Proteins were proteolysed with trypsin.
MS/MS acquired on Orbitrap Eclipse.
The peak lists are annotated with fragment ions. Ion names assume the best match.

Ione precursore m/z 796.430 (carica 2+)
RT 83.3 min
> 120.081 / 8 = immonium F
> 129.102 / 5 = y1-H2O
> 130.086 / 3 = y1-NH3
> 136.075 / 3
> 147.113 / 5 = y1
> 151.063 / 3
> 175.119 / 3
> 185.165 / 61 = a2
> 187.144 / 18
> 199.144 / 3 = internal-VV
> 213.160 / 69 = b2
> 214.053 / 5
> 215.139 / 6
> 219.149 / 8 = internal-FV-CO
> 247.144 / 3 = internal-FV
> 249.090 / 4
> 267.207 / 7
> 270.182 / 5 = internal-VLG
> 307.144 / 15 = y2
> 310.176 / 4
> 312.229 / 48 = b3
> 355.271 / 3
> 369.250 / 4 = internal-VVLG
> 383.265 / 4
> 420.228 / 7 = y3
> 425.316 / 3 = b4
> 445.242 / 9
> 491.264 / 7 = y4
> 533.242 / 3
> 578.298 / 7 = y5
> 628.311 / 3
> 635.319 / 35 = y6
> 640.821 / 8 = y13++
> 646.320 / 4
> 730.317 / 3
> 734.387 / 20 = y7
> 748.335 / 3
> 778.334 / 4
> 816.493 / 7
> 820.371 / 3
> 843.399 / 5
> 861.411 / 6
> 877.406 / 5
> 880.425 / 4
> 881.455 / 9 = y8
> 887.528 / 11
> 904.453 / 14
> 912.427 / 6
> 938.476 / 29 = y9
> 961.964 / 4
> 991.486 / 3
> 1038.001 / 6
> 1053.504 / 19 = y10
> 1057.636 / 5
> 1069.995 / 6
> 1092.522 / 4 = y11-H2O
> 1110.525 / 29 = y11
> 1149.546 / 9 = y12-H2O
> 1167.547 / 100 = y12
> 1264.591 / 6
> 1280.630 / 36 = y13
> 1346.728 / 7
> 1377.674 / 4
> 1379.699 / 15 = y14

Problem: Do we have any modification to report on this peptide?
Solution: Yes, it has deamidation on N7 and carbamidomethylation on C15.

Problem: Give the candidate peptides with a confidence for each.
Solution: IVVLGGN(deam)GFVGSAIC(cam)K
Match confidence: 99%

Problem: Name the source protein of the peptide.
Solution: NAD(P)-binding domain-containing protein (KIW84_024032, A0A9D4YFR8, Pisum sativum), residues 69 to 84.

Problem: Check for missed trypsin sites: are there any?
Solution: Zero.

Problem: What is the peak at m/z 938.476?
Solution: Ion: y9. m/z: 938.476. Corresponds to the last 9 residues (GFVGSAICK), charge 1+.